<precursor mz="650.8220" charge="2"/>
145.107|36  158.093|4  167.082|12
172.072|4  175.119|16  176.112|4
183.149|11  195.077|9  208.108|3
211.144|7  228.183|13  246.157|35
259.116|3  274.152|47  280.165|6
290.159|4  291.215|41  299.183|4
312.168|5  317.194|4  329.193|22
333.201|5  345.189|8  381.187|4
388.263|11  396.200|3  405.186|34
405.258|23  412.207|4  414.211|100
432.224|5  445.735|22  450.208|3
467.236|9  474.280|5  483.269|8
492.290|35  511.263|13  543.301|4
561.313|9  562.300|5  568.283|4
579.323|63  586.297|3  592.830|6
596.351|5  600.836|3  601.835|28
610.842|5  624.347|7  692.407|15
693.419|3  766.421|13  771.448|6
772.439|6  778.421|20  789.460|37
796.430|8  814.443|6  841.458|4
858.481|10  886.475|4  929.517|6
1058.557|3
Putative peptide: [+144.1021]-EAS[+79.9663]PLSSNK[+144.1021]
Confidence in the match: 99%
Mods: an iTRAQ 4-plex tag on the N-terminus, phosphorylation on S3 and an iTRAQ 4-plex tag on K9
Molecular formula: C46[13C]6H90N13[15N]2O21P
Monoisotopic mass: 1299.6315 Da
Mass error: -1.6 ppm
Matched intensity: 60%
Bond coverage: 8 of 8
Observed mass: 1299.629 Da
Stretches of unproven order: none
Peak assignments: 414.211: b3-H3PO4, 579.323: y4, 274.152: b1, 291.215: y1, 789.460: y6, 492.290: y3, 246.157: a1, 601.835: prec-H3PO4++, 405.258: y2, 692.407: y5, 511.263: b4-H3PO4, 183.149: internal PL-CO, 858.481: y7-H3PO4, 561.313: y4-H2O, 345.189: b2, 211.144: internal PL, 624.347: b5-H3PO4, 772.439: y6-NH3, 771.448: y6-H2O, 929.517: y8-H3PO4, 474.280: y3-H2O, 562.300: y4-NH3, 317.194: a2

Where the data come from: The sample comes from Homo sapiens. Sample conditions: strain: HCT116; material: cells; extract: IMAC phosphopeptide enrichment; itraq mix: metastatic clone (116, 117) and non-metastatic parent clone (114, 115). The digest was prepared with trypsin. The instrument was LTQ Orbitrap Velos.